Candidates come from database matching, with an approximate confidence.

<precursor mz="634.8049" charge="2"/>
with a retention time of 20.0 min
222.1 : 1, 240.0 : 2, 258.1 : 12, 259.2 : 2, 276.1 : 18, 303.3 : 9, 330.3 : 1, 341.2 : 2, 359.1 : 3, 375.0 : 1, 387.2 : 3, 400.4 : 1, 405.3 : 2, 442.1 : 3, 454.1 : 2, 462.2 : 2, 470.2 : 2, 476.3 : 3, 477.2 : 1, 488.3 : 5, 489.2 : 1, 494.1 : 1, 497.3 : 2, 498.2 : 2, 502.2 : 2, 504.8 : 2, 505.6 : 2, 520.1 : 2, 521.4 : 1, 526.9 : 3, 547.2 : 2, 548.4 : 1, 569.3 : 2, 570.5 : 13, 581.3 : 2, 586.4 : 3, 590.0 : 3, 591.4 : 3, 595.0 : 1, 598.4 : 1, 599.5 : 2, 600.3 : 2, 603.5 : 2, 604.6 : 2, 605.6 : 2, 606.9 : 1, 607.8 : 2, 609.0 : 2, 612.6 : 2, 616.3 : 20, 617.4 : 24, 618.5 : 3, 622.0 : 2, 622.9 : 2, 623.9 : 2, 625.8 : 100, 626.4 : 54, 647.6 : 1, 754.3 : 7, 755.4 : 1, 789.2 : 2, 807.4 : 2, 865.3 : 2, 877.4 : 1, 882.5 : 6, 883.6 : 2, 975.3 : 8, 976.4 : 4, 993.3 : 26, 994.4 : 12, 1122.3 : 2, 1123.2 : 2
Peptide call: ESGIKYEADEK (high)
Monoisotopic mass: 1267.5932 Da
Share of listed intensity explained: 51%
Cleavages seen: 6 of 10
From protein: Alanine--tRNA ligase (alaS, A0A1M5ZIY5)
Position in protein: 260-270
Protein's organism: Butyrivibrio fibrisolvens
Neutral mass: 1267.595 Da
Order taken from the database: G3-I4, E7-D9, E10-K11
Labelled peaks: 276.1 is y2, 591.4 is y5, 754.3 is y6, 882.5 is y7, 526.9 is y9 2+, 570.5 is y10 2+, 387.2 is b4, 993.3 is b9, 975.3 is b9-H2O, 359.1 is a4, 258.1 is y2-H2O or b5 2+, 625.8 is precursor-H2O 2+, 755.4 is y6 iso1, 883.6 is y7 iso1, 994.4 is b9 iso1

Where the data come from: Cell pellets sonicated, proteins separated by SDS-PAGE with in-gel digestion, or S-Trap plus basic pH reversed-phase fractionation for pairwise pellets; supernatants enriched with StrataClean beads then gel. C18 nanoLC, CID data-dependent MS/MS on LTQ Orbitrap, Velos Pro or Elite. Cleavage enzyme: trypsin. Fragmented using CID. Expect fragment mass errors of up to 0.5 m/z.